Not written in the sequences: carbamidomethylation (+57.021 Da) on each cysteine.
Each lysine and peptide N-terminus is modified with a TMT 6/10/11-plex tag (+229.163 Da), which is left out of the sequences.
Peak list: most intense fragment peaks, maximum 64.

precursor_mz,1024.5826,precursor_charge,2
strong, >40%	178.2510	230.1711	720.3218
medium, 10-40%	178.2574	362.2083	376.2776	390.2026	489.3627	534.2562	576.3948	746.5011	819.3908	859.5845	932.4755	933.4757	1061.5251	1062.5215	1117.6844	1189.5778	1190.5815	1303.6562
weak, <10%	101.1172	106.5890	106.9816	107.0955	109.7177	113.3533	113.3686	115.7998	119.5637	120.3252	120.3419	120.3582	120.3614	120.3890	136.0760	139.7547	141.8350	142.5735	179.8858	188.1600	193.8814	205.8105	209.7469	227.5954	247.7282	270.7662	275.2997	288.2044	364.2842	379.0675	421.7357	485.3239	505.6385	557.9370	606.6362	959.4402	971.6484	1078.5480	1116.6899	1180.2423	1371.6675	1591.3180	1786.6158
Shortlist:
1) CGSADVLEQLGISLK (prob. 0.99)
Molecular formula: C83[13C]8H156N20[15N]2O28S
Precursor mass error: +5.7 ppm
Explained intensity: 47%
Bonds covered: 11 of 14
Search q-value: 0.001
Organism: Desulfitobacterium hafniense
Neutral mass: 2047.151 Da
Fragment ions: 720.3218 (b5), 230.1711 (whole tag), 576.3948 (y3), 376.2776 (y1), 819.3908 (b6), 746.5011 (y5), 534.2562 (b3), 362.2083 (a1), 932.4755 (b7), 1061.5251 (b8), 390.2026 (b1), 1189.5778 (b9), 489.3627 (y2), 1117.6844 (y8 isotope), 859.5845 (y6), 1116.6899 (y8), 485.3239 (y7-H2O^2+)

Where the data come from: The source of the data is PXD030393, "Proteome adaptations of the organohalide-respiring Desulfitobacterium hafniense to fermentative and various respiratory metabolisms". Sample: Desulfitobacterium hafniense DCB-2. Experimental condition: strain: DCB-2; material: cells; extract: OFF-Gel peptide fraction; fraction: 02. Digestion of the proteins employed trypsin. Spectra from Orbitrap Fusion Lumos, fragmentation method HCD.